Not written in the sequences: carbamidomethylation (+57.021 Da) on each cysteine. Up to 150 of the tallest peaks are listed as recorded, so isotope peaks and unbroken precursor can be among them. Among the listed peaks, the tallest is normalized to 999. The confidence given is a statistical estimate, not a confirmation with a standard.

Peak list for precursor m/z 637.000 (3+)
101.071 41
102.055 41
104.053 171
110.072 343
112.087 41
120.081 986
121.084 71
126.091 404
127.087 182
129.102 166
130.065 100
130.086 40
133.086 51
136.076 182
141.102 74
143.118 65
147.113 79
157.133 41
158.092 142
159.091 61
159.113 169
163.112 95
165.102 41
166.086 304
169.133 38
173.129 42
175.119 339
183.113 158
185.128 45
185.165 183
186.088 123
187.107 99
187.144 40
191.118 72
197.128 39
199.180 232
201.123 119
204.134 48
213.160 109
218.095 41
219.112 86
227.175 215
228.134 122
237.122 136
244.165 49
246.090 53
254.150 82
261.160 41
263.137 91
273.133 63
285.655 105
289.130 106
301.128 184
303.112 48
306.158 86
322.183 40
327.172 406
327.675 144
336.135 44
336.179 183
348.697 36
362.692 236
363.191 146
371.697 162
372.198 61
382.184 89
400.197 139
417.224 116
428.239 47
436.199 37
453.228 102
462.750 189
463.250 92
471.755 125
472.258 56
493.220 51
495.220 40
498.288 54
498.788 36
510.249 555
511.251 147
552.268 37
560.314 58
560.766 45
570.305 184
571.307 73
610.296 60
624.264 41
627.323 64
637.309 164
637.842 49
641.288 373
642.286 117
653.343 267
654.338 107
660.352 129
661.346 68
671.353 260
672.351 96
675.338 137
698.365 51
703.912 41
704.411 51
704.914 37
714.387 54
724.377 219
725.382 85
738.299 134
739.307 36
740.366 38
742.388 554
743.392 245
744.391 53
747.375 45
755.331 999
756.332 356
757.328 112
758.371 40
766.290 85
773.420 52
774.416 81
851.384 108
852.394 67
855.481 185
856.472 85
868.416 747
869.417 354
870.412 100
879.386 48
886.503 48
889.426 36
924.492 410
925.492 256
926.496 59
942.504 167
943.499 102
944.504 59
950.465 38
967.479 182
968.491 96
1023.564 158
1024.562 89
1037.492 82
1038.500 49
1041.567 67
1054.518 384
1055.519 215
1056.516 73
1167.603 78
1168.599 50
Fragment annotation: 175.119 -> y1; 306.158 -> y2; 453.228 -> y3; 510.249 -> y4; 641.288 -> y5; 755.331 -> y6; 868.416 -> y7; 967.479 -> y8; 1054.518 -> y9; 1167.603 -> y10; 301.128 -> b2; 400.197 -> b3; 570.305 -> b4; 285.655 -> b4^2; 671.353 -> b5; 336.179 -> b5^2; 742.388 -> b6; 371.697 -> b6^2; 428.239 -> b7^2; 942.504 -> b8; 471.755 -> b8^2; 1041.567 -> b9; 158.092 -> y1-NH3; 289.130 -> y2-NH3; 436.199 -> y3-NH3; 493.220 -> y4-NH3; 624.264 -> y5-NH3; 738.299 -> y6-NH3; 851.384 -> y7-NH3; 950.465 -> y8-NH3; 1037.492 -> y9-NH3; 661.346 -> y12-H2O^2; 382.184 -> b3-H2O; 653.343 -> b5-H2O; 327.172 -> b5-H2O^2; 724.377 -> b6-H2O; 362.692 -> b6-H2O^2; 924.492 -> b8-H2O; 462.750 -> b8-H2O^2; 1023.564 -> b9-H2O; 273.133 -> a2; 714.387 -> a6; 157.133 -> internal AL-CO; 159.113 -> internal SV-CO; 173.129 -> internal LS-CO; 183.113 -> internal LS-H2O; 185.128 -> internal AL; 185.165 -> internal VL-CO; 187.107 -> internal SV; 201.123 -> internal LS; 213.160 -> internal VL; 218.095 -> internal NM-CO; 228.134 -> internal LN; 246.090 -> internal NM; 263.137 -> internal YV; 303.112 -> internal NMG; 336.135 -> internal MGF; 104.053 -> immonium M; 110.072 -> immonium H; 112.087 -> immonium R-NH3; 120.081 -> immonium F; 126.091 -> immonium K(ac)-NH3; 136.076 -> immonium Y; 143.118 -> immonium K(ac); 121.084 -> immonium F iso1; 327.675 -> b5-H2O^2 iso1; 363.191 -> b6-H2O^2 iso1; 372.198 -> b6^2 iso1; 463.250 -> b8-H2O^2 iso1; 472.258 -> b8^2 iso1; 511.251 -> y4 iso1; 571.307 -> b4 iso1; 642.286 -> y5 iso1; 672.351 -> b5 iso1; 725.382 -> b6-H2O iso1; 739.307 -> y6-NH3 iso1; 743.392 -> b6 iso1; 744.391 -> b6 iso2; 756.332 -> y6 iso1; 757.328 -> y6 iso2; 852.394 -> y7-NH3 iso1; 869.417 -> y7 iso1; 925.492 -> b8-H2O iso1; 926.496 -> b8-H2O iso2; 968.491 -> y8 iso1; 1024.562 -> b9-H2O iso1; 1038.500 -> y9-NH3 iso1; 1055.519 -> y9 iso1; 1056.516 -> y9 iso2; 1168.599 -> y10 iso1
Best match: HYVK[Acetyl]TALSVLNMGFMR, 99%
PTMs: acetylation on K4 | Chemical formula: C86H137N23O22S2 | Calculated mass: 1907.9750 Da | Intensity explained: 76% | Backbone bonds with an ion: 14 of 15 | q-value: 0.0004 | Source protein: Uncharacterized protein (desD, Q9L069) | Residues: 291-306 | Protein's organism: Streptomyces coelicolor | Observed mass: 1907.978 Da | Order not shown by the fragments: H1-Y2

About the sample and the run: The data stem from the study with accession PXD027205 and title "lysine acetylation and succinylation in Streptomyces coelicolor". This sample is of Streptomyces coelicolor origin. The study maps lysine acetylation and succinylation in Streptomyces coelicolor and tests how deleting the sirtuin-type deacylases CobB1 and CobB2 changes them. Wild type was profiled for the acetylome, and wild type, ∆SccobB1 and ∆SccobB2 were quantified in three biological replicates after antibody enrichment of acetylated or succinylated peptides. Proteolysis: trypsin. The instrument was Q Exactive HF-X, and the fragmentation method was HCD.